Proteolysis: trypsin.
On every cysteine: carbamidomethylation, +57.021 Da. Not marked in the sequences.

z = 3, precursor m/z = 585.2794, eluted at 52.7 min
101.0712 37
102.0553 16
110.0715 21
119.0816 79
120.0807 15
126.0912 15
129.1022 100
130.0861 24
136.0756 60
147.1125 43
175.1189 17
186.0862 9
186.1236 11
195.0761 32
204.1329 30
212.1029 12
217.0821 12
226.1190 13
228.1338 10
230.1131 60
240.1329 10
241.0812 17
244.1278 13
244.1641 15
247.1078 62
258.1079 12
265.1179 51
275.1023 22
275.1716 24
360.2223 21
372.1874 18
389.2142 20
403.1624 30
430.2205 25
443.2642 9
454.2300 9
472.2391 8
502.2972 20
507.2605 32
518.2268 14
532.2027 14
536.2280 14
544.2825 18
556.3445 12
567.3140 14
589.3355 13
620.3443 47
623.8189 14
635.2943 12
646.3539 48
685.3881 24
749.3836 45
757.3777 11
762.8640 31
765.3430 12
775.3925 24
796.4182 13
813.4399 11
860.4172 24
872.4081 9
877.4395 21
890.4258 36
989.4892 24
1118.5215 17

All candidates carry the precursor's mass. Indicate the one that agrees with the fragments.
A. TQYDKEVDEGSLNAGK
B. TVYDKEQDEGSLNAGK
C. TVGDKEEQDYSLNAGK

A: TQYDKEVDEGSLNAGK.

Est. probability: 99%
Fragment annotation: 129.1022 [y(1)-H2O], 136.0756 [imm(Y)], 230.1131 [b(2)], 646.3539 [y(7)], 147.1125 [y(1)], 101.0712 [imm(Q)], 890.4258 [y(9)], 762.8640 [y(14)²⁺], 204.1329 [y(2)], 130.0861 [y(1)-NH3], 989.4892 [y(10)], 775.3925 [y(8)], 275.1716 [y(3)], 389.2142 [y(4)], 502.2972 [y(5)], 372.1874 [y(4)-NH3], 1118.5215 [y(11)], 102.0553 [imm(E)], 623.8189 [y(12)²⁺], 589.3355 [y(6)], 212.1029 [b(2)-H2O], 765.3430 [b(6)], 186.1236 [y(2)-H2O], 757.3777 [y(8)-H2O], 872.4081 [y(9)-H2O], 472.2391 [internal-DKEV]